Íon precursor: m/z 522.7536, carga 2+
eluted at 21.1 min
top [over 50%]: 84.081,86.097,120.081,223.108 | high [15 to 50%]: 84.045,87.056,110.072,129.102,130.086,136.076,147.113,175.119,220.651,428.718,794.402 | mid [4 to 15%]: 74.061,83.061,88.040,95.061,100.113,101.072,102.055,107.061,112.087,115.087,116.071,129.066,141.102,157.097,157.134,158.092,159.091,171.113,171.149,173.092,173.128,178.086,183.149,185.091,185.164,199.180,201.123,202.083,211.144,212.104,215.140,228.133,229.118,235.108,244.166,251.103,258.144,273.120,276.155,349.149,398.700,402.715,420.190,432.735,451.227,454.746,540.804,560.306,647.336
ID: SYFSNAVEK [0.99]
Mods: none; Error: +0.3 ppm; Bond coverage: 5 of 8; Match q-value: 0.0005; Neutral mass: 1043.493 Da; Residues the ladder does not order: S1-Y2, N5-V7
Peak assignments: Imm-E-H2O 84.045 | Imm-K-NH3 84.081 | Imm-N 87.056 | Imm-E 102.055 | Imm-F 120.081 | y1-H2O 129.102 | y1-NH3 130.086 | Imm-Y 136.076 | y1 147.113 | a2 223.108 | b2 251.103 | y2-H2O 258.144 | SNA internal 273.120 | y2 276.155 | FSN internal 349.149 | FSNA internal 420.190 | y5 560.306 | y6 647.336 | y7 794.402

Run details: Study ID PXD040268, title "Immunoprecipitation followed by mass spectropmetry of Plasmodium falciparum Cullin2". The material is from Plasmodium falciparum 3D7. Sample conditions: material: asexual blood-stage parasites (saponin-isolated); genotype: PfCullin-2-cDDHA knock-in (HA-tagged); treatment: bait PfCullin-2-HA; extract: anti-HA immunoprecipitate. The protein sample was treated with trypsin for digestion. The instrument in this experiment was Q Exactive HF; ions were fragmented by HCD.